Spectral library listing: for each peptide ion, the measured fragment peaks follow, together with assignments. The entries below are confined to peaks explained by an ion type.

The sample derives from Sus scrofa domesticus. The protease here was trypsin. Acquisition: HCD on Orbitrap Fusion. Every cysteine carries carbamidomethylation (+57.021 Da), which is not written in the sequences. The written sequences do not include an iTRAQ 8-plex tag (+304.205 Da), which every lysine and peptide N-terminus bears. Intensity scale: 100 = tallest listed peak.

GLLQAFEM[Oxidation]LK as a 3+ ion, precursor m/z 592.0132
ion 362.2296: 33 <b1>
ion 447.3194: 16 <a2>
ion 451.3136: 100 <y1>
ion 475.3136: 72 <b2>
ion 564.3983: 36 <y2>
ion 588.3986: 38 <b3>
ion 716.4559: 32 <b4>
ion 787.4916: 27 <b5>
Match probability: 99%

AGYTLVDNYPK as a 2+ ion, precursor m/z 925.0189
ion 136.0759: 15 <Y immonium>
ion 348.2500: 7 <a1>
ion 376.2452: 63 <b1>
ion 433.2666: 30 <b2>
ion 451.3155: 19 <y1>
ion 548.3665: 100 <y2>
ion 568.3350: 25 <a3>
ion 596.3317: 31 <b3>
ion 669.3821: 6 <a4>
ion 679.3691: 17 <b4-18>
ion 697.3788: 35 <b4>
ion 711.4360: 10 <y3>
ion 782.4723: 10 <a5>
ion 792.4521: 13 <b5-18>
ion 810.4628: 39 <b5>
ion 825.4733: 17 <y4>
ion 909.5351: 22 <b6>
ion 940.5055: 10 <y5>
ion 1024.5576: 30 <b7>
ion 1039.5830: 5 <y6>
ion 1138.6005: 29 <b8>
ion 1273.6652: 8 <a9>
ion 1301.6653: 11 <b9>
Match probability: 99%

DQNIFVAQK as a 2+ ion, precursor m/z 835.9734
ion 420.2346: 100 <b1>
ion 451.3135: 71 <y1>
ion 520.2985: 9 <a2>
ion 548.2899: 24 <b2>
ion 562.3471: 10 <y7(2+)>
ion 579.3759: 12 <y2>
ion 634.3459: 11 <a3>
ion 650.4093: 28 <y3>
ion 662.3356: 79 <b3>
ion 747.4276: 23 <a4>
ion 749.4766: 11 <y4>
ion 775.4221: 58 <b4>
ion 894.4960: 10 <a5>
ion 896.5518: 16 <y5>
ion 922.4894: 60 <b5>
ion 1021.5583: 32 <b6>
ion 1092.5992: 18 <b7>
ion 1220.6449: 14 <b8>
Match probability: 90%